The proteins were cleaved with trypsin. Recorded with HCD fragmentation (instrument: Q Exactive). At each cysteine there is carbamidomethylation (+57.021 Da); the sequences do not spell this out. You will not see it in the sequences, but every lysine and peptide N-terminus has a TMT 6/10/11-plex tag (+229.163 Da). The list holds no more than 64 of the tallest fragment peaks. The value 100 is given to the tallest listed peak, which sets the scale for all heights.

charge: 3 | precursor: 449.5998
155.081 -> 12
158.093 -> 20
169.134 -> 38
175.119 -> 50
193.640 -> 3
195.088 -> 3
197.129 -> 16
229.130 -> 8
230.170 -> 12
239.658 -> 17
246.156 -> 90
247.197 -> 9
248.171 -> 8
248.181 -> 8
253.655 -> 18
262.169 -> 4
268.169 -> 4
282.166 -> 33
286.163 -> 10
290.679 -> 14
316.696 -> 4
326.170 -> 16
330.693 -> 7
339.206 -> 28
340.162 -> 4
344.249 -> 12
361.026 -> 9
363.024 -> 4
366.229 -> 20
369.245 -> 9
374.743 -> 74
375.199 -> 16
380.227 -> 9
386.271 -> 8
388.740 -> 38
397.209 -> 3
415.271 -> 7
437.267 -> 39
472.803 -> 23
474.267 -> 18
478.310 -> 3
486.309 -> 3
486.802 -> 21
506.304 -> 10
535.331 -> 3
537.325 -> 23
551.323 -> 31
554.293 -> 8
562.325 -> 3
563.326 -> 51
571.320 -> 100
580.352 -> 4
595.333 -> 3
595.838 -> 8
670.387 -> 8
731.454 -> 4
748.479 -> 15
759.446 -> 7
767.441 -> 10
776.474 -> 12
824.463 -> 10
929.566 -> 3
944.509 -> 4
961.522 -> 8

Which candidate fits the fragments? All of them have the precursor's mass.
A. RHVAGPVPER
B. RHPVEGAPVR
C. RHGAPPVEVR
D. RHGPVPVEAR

RHGPVPVEAR, candidate D. For the b and y ions, the match counts are 6 for A, 6 for B, 9 for C and 21 for D.

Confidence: 0.99
Matched peaks: 175.119 y(1) +R | 246.156 y(2) +A | 375.199 y(3) +E | 474.267 y(4) +V | 571.320 y(5) +P | 286.163 y(5)++ | 670.387 y(6) +V | 767.441 y(7) +P | 824.463 y(8) +G | 961.522 y(9) +H | 386.271 b(1) +R | 193.640 b(1)++ | 262.169 b(2)++ +H | 580.352 b(3) +G | 290.679 b(3)++ | 339.206 b(4)++ +P | 776.474 b(5) +V | 388.740 b(5)++ | 437.267 b(6)++ +P | 486.802 b(7)++ +V | 551.323 b(8)++ +E | 158.093 y(1)-NH3 | 229.130 y(2)-NH3 | 554.293 y(5)-NH3 | 506.304 b(2)-NH3 | 253.655 b(2)-NH3++ | 563.326 b(3)-NH3 | 282.166 b(3)-NH3++ | 330.693 b(4)-NH3++ | 759.446 b(5)-NH3 | 380.227 b(5)-NH3++ | 748.479 a(5) | 155.081 int GP | 169.134 int PV-CO | 195.088 int HG | 197.129 int PV | 326.170 int PVE | 397.209 int PVEA | 230.170 cleaved tag